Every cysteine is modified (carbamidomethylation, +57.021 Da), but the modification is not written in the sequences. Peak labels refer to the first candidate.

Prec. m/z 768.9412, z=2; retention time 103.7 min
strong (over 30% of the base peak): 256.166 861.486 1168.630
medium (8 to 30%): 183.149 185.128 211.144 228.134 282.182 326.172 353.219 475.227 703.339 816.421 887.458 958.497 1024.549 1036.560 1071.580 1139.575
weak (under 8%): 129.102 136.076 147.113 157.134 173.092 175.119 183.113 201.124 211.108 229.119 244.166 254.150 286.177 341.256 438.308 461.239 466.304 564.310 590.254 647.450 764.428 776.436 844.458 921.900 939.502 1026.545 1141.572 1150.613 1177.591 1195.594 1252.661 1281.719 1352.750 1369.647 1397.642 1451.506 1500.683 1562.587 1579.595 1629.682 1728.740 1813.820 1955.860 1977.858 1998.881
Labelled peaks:
175.119  y1
475.227  y5
590.254  y6
703.339  y7
816.421  y8
887.458  y9
958.497  y10
1071.580  y11
1168.630  y12
1281.719  y13
1352.750  y14
185.128  b2
256.166  b3
466.304  b5
1150.613  y12-H2O
157.134  a2
438.308  a5
183.149  LP-CO internal
201.124  ID-CO internal
211.144  LP internal
229.119  ID internal
282.182  ALP internal
353.219  AALP internal
Sequences that fit:
1. IAALPLAAIIDGGGER (secure, 99%)
Mods: none; Calculated mass: 1535.8671 Da; Precursor mass error: +0.5 ppm; Explained intensity: 60%; Cleavages seen: 11 of 15; Neutral mass: 1535.868 Da
Probably co-isolated: DAPLDYPSIFLER (2+), giving y4 564.310, y6 764.428, y7 861.486, y8 1024.549, y9 1139.575, y10 1252.661

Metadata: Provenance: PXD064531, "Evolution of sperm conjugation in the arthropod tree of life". Sample details: organism: Cuerna striata; material: spermatostyles (pooled from several males); extract: SDS-PAGE gel slice, in-gel tryptic digest; fraction: gel slice 2. The sample was digested using trypsin. The experiment used Orbitrap Fusion Lumos as its mass spectrometer.